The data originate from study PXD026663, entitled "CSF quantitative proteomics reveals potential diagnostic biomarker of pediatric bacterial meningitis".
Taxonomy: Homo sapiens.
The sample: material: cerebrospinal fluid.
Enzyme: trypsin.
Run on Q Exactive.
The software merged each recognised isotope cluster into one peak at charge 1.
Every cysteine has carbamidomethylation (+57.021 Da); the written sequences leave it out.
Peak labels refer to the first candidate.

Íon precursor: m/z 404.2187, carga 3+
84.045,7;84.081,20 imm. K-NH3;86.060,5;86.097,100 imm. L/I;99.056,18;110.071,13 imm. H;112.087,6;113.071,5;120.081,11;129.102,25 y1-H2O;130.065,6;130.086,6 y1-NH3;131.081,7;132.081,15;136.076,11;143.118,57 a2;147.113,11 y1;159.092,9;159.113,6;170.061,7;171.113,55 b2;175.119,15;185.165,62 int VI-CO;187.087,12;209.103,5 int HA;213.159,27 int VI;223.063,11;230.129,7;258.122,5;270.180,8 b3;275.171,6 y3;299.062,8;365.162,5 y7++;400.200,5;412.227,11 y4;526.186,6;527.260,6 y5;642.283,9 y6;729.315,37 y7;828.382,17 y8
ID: VAVIVSN(+0.98)DHAGK
Confidence in the match: confident, 99%
Mods: deamidation on N7; Chemical formula: C52H87N15O18; Calculated mass: 1209.6354 Da; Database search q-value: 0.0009; Protein: IgGFc-binding protein (FCGBP, Q9Y6R7); Position in protein: 5356-5367; Precursor neutral mass: 1209.634 Da; Stretches of unproven order: V1-A2, A10-G11